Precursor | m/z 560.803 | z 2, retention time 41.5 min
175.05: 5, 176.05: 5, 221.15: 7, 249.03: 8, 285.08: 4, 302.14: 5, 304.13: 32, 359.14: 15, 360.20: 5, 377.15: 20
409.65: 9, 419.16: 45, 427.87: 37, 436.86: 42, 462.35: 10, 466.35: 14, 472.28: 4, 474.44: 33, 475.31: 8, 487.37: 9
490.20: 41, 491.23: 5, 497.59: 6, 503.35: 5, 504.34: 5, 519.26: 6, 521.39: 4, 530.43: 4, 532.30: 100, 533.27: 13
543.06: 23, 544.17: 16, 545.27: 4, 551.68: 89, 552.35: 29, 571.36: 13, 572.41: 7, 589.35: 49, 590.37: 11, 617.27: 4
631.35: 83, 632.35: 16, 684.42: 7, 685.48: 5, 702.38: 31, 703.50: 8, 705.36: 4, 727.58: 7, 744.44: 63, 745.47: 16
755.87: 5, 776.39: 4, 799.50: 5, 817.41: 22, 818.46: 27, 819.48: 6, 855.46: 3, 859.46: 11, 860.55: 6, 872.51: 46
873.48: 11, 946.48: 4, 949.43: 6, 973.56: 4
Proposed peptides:
* FTQLVLDER (confidence 99%)
Calculated mass: 1119.5924 Da; Intensity explained: 72%; Bonds covered: 8 of 8
Fragment annotation:
175.05 y1
221.15 a2
249.03 b2
304.13 y2
359.14 b3-18
377.15 b3
419.16 y3
436.86 y7(2+)
472.28 b4-18
487.37 y8(2+)
490.20 b4
491.23 b4 iso1
532.30 y4
533.27 y4 iso1
551.68 prec-18(2+)
571.36 b5-18
589.35 b5
590.37 b5 iso1
631.35 y5
632.35 y5 iso1
684.42 b6-18
702.38 b6
703.50 b6 iso1
744.44 y6
745.47 y6 iso1
799.50 b7-18
817.41 b7
855.46 y7-17
872.51 y7
873.48 y7 iso1
946.48 b8
973.56 y8

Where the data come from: Recorded for this sample: run type: fraction series; organism: Methanosaeta and Candidatus Velamenicoccus archaeovorus (enrichment culture); material: cells; medium: methanogenic medium with limonene as carbon source; fraction: gel slice 10. The sample was digested using trypsin. Instrument: LTQ Orbitrap Velos; fragmentation: CID. The fragment scans are low resolution (about ±0.5 m/z).